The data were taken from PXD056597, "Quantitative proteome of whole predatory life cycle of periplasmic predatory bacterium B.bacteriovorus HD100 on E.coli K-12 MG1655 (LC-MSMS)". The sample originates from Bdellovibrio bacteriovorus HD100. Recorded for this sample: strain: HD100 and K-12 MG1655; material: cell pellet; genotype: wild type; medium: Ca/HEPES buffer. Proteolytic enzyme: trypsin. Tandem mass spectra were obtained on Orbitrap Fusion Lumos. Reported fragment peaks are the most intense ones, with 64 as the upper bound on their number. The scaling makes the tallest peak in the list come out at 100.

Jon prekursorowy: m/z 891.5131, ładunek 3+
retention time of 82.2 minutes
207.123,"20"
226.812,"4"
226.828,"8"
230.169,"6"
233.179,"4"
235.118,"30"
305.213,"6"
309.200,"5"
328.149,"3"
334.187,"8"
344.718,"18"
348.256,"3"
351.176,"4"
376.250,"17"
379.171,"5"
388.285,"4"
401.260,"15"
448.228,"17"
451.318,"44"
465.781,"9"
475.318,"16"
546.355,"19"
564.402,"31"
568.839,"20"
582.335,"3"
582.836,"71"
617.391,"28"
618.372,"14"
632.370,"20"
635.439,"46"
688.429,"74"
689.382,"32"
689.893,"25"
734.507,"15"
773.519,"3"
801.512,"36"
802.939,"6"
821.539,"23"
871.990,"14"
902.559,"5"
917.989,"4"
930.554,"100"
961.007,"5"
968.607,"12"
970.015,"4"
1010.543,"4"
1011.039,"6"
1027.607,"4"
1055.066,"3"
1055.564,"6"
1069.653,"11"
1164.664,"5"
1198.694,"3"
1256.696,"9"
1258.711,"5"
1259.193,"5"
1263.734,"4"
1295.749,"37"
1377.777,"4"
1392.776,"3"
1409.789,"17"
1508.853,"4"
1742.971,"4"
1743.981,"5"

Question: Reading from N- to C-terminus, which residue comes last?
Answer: It is lysine (K).

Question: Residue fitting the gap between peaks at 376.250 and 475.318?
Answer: The gap comes to 99.068. The residue that fits is valine (V), residue mass 99.068.

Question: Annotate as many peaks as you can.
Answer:
y1 +K(+304.21) 451.318
y2 +L 564.402
y3 +A 635.439
y4 +V 734.507
y5 +S 821.539
y6 +F 968.607
y7 +T 1069.653
y8 +E 1198.694
y9 +P 1295.749
y10 +N 1409.789
y11 +V 1508.853
y13 +PH 1742.971
y13^2+ 871.990
b1 +(+304.21)-A 376.250
b2 +V 475.318
b3 +A 546.355
b4 +A 617.391
b5 +A 688.429
b6 +I 801.512
b7 +E 930.554
b8 +P 1027.607
b9 +H 1164.664
b9^2+ 582.836
b10 +V 1263.734
b10^2+ 632.370
b11 +N 1377.777
b16^2+ 970.015
b18^2+ +VA 1055.066
y10-NH3 1392.776
b15-NH3^2+ 917.989
b16-H2O^2+ 961.007
b17-H2O^2+ 1010.543
b17-NH3^2+ 1011.039
a1 348.256
a6 773.519
a7 902.559
int PH-CO 207.123
int PH 235.118
int PET 328.149
int PHV 334.187
int HVN 351.176
int PHVN 448.228
tag ion 305.213
b18^2+ isotope 1055.564
y13 isotope 1743.981

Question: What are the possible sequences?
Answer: (+304.21)-AVAAAIEPHVNPETFSVALK(+304.21)
Confidence: 99%

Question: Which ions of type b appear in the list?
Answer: b1, b2, b3, b4, b5, b6, b7, b8, b9, b10, b11, b16 and b18.